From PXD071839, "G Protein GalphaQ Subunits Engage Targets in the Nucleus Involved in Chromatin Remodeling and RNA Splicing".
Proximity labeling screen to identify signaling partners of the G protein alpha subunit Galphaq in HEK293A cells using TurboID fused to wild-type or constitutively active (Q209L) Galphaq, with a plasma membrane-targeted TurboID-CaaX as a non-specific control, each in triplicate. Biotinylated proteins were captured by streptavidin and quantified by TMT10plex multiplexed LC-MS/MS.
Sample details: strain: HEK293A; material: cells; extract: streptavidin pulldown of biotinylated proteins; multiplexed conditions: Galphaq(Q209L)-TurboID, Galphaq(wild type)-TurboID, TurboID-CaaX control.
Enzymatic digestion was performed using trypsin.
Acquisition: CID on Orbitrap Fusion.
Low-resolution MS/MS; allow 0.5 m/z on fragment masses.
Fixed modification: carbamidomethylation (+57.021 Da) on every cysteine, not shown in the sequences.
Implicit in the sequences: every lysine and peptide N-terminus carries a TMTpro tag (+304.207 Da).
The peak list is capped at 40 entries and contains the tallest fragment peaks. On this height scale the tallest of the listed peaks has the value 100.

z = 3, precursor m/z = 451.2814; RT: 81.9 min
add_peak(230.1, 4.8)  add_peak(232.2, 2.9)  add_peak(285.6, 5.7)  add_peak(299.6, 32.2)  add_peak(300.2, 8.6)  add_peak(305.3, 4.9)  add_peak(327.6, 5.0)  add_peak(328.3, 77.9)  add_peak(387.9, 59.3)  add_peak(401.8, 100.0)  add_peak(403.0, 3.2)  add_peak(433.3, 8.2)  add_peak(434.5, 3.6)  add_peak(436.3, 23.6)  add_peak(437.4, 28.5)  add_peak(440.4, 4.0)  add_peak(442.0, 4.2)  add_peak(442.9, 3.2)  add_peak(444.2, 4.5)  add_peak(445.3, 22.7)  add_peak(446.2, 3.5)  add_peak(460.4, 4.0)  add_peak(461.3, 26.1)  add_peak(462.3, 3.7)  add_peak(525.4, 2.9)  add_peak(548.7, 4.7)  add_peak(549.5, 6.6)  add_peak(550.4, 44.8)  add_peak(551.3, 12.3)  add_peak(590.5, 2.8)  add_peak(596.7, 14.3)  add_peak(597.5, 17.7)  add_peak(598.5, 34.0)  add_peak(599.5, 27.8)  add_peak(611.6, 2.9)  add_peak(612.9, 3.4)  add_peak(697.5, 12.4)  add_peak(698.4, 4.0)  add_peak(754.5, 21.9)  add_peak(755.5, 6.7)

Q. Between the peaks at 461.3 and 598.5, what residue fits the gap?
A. Measured gap 137.2 versus residue mass 137.1: a match to histidine (H).

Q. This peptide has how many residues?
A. It has 7 residues.

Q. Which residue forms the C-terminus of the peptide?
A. Residue: lysine (K).

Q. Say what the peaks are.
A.
y2	550.4
y3	697.5
y4	754.5
b2	461.3
b3	598.5
b3^2	299.6
b4^2	328.3
b5^2	401.8
a2 or y1-H2O	433.3
precursor-H2O^3	445.3
b2 iso1	462.3
y2 iso1	551.3
y3 iso1	698.4
y4 iso1	755.5

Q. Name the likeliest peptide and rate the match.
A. GVHGFVK [strong, 95%]

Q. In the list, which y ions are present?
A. y2, y3 and y4.